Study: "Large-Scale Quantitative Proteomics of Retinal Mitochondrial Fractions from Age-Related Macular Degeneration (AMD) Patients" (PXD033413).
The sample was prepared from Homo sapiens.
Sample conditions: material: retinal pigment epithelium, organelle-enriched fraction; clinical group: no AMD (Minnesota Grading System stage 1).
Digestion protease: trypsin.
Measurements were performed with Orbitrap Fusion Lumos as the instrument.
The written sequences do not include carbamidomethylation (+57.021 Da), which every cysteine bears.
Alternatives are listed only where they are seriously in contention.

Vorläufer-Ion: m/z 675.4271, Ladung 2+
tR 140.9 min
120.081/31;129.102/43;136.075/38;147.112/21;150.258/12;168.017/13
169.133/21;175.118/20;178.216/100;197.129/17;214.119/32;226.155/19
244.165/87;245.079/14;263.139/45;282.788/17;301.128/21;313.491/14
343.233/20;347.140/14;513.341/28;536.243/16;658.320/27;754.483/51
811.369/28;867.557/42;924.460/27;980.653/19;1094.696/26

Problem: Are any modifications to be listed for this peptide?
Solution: No.

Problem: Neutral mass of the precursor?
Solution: 1348.840 Da; that is (m/z − 1.00728) times 2.

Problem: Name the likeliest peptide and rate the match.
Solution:
1. GVVNLLLQGLVPK (confidence 99%)

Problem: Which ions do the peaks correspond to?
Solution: 129.102 a(2); 147.112 y(1); 226.155 y(2)-H2O; 244.165 y(2); 343.233 y(3); 513.341 y(5); 754.483 y(7); 867.557 y(8); 980.653 y(9); 1094.696 y(10)

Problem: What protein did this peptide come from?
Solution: Sorting nexin-19 (SNX19, Q92543), residues 214 to 226.

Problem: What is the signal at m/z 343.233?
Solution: The ion observed at m/z 343.233 is y(3). It represents the last 3 residues (VPK), charge 1+.

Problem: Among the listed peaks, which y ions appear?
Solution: y1, y2, y3, y5, y7, y8, y9 and y10.